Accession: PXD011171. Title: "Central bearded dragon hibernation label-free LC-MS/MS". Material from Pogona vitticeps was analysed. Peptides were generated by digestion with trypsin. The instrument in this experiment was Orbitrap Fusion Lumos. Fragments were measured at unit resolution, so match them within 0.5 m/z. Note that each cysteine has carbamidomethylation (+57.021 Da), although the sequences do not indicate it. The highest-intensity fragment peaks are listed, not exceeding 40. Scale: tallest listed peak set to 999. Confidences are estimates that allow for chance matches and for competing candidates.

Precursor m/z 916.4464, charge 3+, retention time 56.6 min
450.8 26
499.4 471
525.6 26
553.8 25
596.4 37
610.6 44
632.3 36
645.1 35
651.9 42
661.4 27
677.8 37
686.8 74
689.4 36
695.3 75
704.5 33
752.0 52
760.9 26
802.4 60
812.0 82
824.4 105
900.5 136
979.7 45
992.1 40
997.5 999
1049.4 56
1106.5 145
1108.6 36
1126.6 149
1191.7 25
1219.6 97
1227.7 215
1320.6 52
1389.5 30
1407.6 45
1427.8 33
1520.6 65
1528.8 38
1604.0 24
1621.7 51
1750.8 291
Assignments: {"y6": 632.3, "y7 +G": 689.4, "y9 +PN": 900.5, "y9^2+": 450.8, "y10 +P": 997.5, "y10^2+": 499.4, "y11 +E": 1126.6, "y12 +T": 1227.7, "y14 +SL": 1427.8, "y15 +T": 1528.8, "b6": 695.3, "b7 +E": 824.4, "b10 +PAG": 1049.4, "b11 +G": 1106.5, "b11^2+": 553.8, "b12 +L": 1219.6, "b13 +T": 1320.6, "b14 +S": 1407.6, "b14^2+": 704.5, "b15 +L": 1520.6, "b15^2+": 760.9, "b16 +T": 1621.7, "b17 +E": 1750.8, "y11-H2O": 1108.6, "b13-H2O^2+": 651.9, "b15-H2O^2+": 752.0, "b16-H2O^2+": 802.4}
Leading candidate: SGRFSCEPAGGLTSLTEPPNGPGFGVR (confident, 99%)
Molecular formula: C118H183N35O39S | Calculated monoisotopic mass: 2746.3133 Da | Matched intensity: 87% | Order not shown by the fragments: S1-C6, P8-G10, P19-N20, P22-R27